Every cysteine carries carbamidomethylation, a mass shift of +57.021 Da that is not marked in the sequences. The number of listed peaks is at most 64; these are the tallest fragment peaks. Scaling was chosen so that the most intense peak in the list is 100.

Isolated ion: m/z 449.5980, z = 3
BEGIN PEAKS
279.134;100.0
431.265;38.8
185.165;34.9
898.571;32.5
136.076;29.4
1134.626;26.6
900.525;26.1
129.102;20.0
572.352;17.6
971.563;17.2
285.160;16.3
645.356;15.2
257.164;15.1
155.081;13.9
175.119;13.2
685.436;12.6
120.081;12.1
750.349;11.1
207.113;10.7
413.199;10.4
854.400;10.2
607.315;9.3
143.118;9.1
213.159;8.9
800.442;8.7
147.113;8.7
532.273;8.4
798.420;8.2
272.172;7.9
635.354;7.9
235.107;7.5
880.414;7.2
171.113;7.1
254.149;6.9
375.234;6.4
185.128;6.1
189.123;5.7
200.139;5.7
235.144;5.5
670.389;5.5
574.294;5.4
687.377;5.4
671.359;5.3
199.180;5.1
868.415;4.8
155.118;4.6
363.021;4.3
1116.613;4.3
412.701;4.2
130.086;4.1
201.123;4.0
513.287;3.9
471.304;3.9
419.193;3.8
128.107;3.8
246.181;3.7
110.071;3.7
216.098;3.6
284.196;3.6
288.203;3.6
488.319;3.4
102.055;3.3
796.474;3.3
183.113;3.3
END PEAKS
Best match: VIYASQLTAKPR (prob. 99%)
PTMs: none
Molecular formula: C61H103N17O17
Explained intensity: 28%
Bond coverage: 8 of 11
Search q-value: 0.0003
Residues the ladder does not order: V1-I2, S5-Q6, A9-K10
Assignments: 185.165: a2; 136.076: Y immonium; 1134.626: y10; 900.525: y8; 572.352: y5; 971.563: y9; 175.119: y1; 685.436: y6; 213.159: b2; 272.172: y2; 1116.613: y10-H2O; 471.304: y4; 796.474: y7-NH3

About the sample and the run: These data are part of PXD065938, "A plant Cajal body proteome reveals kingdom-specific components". The sample comes from Nicotiana benthamiana. Conditions of this sample: material: leaf nuclear fractions and isolated Cajal bodies; extract: fluorescence-activated sorted nuclei and particles, crosslink reversed; method: label-free, Orbitrap Exploris 480, top20 HCD; pooled peak list. Protease used: trypsin. Peaks come from MaxQuant's processed lists, in which most multiply charged fragments are given as 1+.